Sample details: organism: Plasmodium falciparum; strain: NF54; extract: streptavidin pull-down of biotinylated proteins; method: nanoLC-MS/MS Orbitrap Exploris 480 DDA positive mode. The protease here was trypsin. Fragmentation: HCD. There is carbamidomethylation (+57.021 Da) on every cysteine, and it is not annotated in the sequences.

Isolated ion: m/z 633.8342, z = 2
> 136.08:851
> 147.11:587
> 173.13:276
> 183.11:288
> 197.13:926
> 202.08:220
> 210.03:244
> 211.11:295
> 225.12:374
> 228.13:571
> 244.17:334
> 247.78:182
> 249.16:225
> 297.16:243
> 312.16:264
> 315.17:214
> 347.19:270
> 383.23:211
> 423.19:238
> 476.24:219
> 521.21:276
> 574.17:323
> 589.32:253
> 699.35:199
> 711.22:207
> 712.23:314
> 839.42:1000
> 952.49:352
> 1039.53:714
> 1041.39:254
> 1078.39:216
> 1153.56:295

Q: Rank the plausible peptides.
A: LNSISYLEAEK
Confidence: very strong

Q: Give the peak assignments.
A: imm. Y (136.08), y1 (147.11), internal NS (202.08), b2-NH3 (211.11), b2 (228.13), b3-H2O (297.16), b3 (315.17), y3 (347.19), y4 (476.24), y5 (589.32), y7 (839.42), y8 (952.49), y9 (1039.53), y10 (1153.56)

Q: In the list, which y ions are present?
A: y1, y3, y4, y5, y7, y8, y9 and y10.

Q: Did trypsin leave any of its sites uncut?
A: Missed cleavages: none.